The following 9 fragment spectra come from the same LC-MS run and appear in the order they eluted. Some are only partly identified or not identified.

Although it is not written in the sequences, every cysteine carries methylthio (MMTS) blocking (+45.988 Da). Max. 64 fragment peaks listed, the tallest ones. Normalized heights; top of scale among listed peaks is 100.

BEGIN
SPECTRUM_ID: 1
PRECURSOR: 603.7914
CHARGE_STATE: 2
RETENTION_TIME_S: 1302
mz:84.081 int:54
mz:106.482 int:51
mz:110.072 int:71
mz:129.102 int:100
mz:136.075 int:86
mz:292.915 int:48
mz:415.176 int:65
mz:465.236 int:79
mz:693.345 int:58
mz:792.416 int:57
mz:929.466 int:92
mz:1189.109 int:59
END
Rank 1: YNHVQ[Deamidated]TSTQK (prob. 0.40); or YNHVQTSTQ[Deamidated]K (prob. 0.40)
Ions assigned (first sequence): 84.081 is imm(K-NH3); 110.072 is imm(H); 129.102 is y1-H2O; 136.075 is imm(Y); 415.176 is b3; 465.236 is y8(2+); 693.345 is y6; 792.416 is y7; 929.466 is y8

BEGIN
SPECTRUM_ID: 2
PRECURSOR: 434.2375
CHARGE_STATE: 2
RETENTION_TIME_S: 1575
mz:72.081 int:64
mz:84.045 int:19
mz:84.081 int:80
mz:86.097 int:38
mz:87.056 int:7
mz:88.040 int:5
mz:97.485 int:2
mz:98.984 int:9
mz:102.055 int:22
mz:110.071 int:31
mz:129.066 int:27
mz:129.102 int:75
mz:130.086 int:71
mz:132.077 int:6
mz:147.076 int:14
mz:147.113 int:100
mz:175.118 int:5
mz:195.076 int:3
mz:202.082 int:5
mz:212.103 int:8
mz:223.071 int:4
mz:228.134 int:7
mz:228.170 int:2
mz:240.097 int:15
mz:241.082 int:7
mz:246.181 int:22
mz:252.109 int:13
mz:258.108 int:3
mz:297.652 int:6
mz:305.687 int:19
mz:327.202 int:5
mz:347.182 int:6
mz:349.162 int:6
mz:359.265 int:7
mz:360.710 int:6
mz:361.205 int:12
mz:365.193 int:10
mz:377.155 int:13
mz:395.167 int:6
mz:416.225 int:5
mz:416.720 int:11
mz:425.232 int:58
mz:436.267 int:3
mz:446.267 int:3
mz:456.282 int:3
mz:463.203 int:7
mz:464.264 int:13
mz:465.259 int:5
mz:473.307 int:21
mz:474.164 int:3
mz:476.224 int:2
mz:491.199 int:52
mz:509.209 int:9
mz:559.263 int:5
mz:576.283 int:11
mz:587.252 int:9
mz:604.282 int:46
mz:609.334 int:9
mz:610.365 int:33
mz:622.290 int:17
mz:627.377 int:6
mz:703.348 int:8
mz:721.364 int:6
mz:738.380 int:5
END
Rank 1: EQHNLVK (prob. 0.98)
Chemical formula: C37H62N12O12 | Calculated monoisotopic mass: 866.4610 Da | Share of listed intensity explained: 82% | Order not shown by the fragments: E1-Q2
Ions assigned: 72.081 is imm(V); 84.045 is imm(E-H2O); 84.081 is imm(K-NH3); 86.097 is imm(L/I); 87.056 is imm(N); 102.055 is a1; 110.071 is imm(H); 129.102 is y1-H2O; 130.086 is y1-NH3; 147.113 is y1; 228.134 is internal NL; 228.170 is y2-H2O; 240.097 is b2-H2O; 241.082 is b2-NH3; 246.181 is y2; 252.109 is internal HN; 258.108 is b2; 305.687 is y5(2+); 327.202 is internal NLV; 359.265 is y3; 361.205 is y6-NH3(2+); 365.193 is internal HNL; 377.155 is b3-H2O; 395.167 is b3; 425.232 is precursor-H2O(2+); 456.282 is y4-NH3; 464.264 is internal HNLV; 473.307 is y4; 491.199 is b4-H2O; 509.209 is b4; 604.282 is b5-H2O; 610.365 is y5; 622.290 is b5; 703.348 is b6-H2O; 721.364 is b6

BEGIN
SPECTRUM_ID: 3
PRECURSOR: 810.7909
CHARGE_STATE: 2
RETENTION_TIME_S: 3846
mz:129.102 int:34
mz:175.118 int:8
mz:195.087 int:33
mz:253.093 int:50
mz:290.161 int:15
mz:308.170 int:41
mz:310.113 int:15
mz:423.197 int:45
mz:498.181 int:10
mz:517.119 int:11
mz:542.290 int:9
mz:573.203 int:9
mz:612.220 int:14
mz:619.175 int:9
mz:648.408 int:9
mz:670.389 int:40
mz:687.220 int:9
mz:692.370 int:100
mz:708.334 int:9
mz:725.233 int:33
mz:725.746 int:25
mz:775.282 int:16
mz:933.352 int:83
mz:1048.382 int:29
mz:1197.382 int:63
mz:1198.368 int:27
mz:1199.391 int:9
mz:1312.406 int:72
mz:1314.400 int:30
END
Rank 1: LGHDCDGTYNSSCR via the M+1 peak (prob. 0.99)
Chemical formula: C61H94N20O24S4 | Calculated monoisotopic mass: 1618.5633 Da | Share of listed intensity explained: 63% | Order not shown by the fragments: L1-G2, G7-T8, S11-C13
Ions assigned: 175.118 is y1; 195.087 is internal GH; 253.093 is internal HD; 290.161 is b3-H2O; 308.170 is b3; 310.113 is internal GHD; 423.197 is b4; 498.181 is y4; 612.220 is y5; 687.220 is b6; 725.233 is y12(2+); 775.282 is y6; 933.352 is y8; 1048.382 is y9; 1197.382 is y10; 1312.406 is y11

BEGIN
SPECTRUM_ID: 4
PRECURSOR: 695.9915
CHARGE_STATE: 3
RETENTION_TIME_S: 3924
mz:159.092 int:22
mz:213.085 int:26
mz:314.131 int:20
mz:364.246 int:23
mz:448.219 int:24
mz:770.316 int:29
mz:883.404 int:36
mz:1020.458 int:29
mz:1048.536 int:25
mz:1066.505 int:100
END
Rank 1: FN[Deamidated]NHQQLHPDTSYENIK (prob. 0.25); or FNN[Deamidated]HQQLHPDTSYENIK (prob. 0.25); or FNNHQ[Deamidated]QLHPDTSYENIK (prob. 0.05)
Ions assigned (first sequence): 213.085 is internal PD; 770.316 is b6; 883.404 is b7; 1020.458 is b8; 1066.505 is y9

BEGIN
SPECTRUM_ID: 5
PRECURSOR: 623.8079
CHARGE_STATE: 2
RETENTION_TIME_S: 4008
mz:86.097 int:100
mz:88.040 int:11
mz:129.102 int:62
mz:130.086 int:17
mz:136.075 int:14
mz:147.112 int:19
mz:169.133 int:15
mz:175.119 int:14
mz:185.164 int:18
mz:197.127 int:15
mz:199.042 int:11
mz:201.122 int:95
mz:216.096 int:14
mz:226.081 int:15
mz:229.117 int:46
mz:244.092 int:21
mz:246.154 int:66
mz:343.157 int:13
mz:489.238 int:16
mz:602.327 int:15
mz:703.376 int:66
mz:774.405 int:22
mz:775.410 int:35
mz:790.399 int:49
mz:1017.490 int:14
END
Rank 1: DLNEATLQDAR via the M+1 peak (prob. 0.99)
Chemical formula: C50H84N16O21 | Calculated monoisotopic mass: 1244.5997 Da | Share of listed intensity explained: 72% | Order not shown by the fragments: D1-L2, Q8-D9
Ions assigned: 86.097 is imm(L/I); 88.040 is a1; 175.119 is y1; 201.122 is a2; 216.096 is internal NE-CO; 226.081 is internal NE-H2O; 229.117 is b2; 244.092 is internal NE; 246.154 is y2; 343.157 is b3; 489.238 is y4; 602.327 is y5; 703.376 is y6; 774.405 is y7; 775.410 is y7 isotope; 1017.490 is y9

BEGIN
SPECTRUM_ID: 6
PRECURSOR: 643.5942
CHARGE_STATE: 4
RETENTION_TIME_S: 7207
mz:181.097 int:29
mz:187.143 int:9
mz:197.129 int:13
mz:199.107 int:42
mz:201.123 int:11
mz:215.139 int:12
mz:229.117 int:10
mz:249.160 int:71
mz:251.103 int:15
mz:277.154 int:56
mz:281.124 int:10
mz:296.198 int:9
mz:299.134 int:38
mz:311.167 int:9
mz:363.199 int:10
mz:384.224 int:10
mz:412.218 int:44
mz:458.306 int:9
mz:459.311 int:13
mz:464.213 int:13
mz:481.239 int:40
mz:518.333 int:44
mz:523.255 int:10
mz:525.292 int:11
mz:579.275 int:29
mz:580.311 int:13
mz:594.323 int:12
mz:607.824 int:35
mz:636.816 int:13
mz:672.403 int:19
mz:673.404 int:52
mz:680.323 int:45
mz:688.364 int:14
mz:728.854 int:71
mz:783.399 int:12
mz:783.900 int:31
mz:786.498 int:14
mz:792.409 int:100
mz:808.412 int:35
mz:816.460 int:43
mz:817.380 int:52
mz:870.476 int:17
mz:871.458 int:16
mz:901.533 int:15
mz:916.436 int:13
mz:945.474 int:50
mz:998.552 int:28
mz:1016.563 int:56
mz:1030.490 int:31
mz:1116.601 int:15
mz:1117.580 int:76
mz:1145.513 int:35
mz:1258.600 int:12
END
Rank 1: KYLLPSNISVPTIN[Deamidated]NVHTSESTR (prob. 0.90); or KYLLPSNISVPTINN[Deamidated]VHTSESTR (prob. 0.05)
Chemical formula: C112H183N31O38 | Calculated monoisotopic mass: 2570.3340 Da | Share of listed intensity explained: 31% | Order not shown by the fragments: K1-L4, P5-N7, I8-V10, P11-T12, N15-V16, S19-E20, S21-R23
Ions assigned (first sequence): 281.124 is internal PSN-H2O; 299.134 is internal PSN; 363.199 is y3; 412.218 is internal LPSN; 518.333 is b4; 579.275 is y5; 680.323 is y6; 728.854 is y13(2+); 816.460 is b7; 817.380 is y7; 1030.490 is y9; 1145.513 is y10; 1258.600 is y11

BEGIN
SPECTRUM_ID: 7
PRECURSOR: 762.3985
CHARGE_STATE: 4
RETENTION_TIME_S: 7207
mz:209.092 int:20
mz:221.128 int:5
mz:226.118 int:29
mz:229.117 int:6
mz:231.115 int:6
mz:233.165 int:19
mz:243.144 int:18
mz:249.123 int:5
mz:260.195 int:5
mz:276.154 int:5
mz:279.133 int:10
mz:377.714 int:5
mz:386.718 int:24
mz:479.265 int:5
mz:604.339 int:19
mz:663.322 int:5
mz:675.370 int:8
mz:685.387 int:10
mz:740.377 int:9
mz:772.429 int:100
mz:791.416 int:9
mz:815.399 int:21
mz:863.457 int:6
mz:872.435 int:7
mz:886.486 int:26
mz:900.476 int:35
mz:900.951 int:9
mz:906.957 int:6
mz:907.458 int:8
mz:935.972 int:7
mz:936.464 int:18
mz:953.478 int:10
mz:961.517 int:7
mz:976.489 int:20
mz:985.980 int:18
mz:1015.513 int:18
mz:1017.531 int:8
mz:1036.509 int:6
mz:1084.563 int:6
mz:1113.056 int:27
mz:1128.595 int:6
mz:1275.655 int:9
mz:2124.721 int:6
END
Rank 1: no reliable match

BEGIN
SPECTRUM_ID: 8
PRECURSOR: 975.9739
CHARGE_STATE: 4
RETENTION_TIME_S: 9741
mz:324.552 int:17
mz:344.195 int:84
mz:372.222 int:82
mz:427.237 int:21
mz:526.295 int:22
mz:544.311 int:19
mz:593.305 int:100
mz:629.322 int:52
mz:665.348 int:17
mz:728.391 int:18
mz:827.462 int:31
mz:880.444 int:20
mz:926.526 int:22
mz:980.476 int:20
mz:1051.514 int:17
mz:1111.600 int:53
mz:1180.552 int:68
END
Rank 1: FLSEAIM[Oxidation]NEYGHEDYFNNALLSTLNAVVVEQPQK via the M+1 peak (prob. 0.35); or FLSEAIM[Oxidation]NEYGHEDYFNN[Deamidated]ALLSTLNAVVVEQPQK (prob. 0.10); or FLSEAIM[Oxidation]N[Deamidated]EYGHEDYFNNALLSTLNAVVVEQPQK (prob. 0.10); or FLSEAIM[Oxidation]NEYGHEDYFN[Deamidated]NALLSTLNAVVVEQPQK (prob. 0.10)
Ions assigned (first sequence): 372.222 is y3; 629.322 is y5; 728.391 is y6; 827.462 is y7; 926.526 is y8; 1111.600 is y10

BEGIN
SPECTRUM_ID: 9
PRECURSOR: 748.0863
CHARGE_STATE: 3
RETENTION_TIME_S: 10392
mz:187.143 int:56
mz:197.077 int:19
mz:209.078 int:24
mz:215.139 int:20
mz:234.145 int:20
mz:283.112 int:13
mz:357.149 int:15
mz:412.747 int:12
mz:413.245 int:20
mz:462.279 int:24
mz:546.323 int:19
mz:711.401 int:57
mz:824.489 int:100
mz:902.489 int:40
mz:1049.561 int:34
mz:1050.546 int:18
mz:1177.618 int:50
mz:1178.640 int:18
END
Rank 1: N[Deamidated]SKLPAVLVAAGAFDAAVQALSK (prob. 0.75)
Ions assigned: 234.145 is y2; 412.747 is b8(2+); 462.279 is b9(2+); 546.323 is y5; 711.401 is b7; 824.489 is b8; 902.489 is y9; 1049.561 is y10; 1177.618 is y12

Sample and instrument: The biological material was derived from Saccharomyces cerevisiae. Yeast grown in YPD to mid-log phase and lysed by cryogrinding with NEM. Lysate was native or urea-denatured, then pulled down with OtUBD or control resin and eluted with glycine pH 2.5. Proteins were MMTS-alkylated, trypsin-digested and analysed by LC-MS/MS on a Q Exactive. Enzyme: trypsin. The measurements were made on Q Exactive.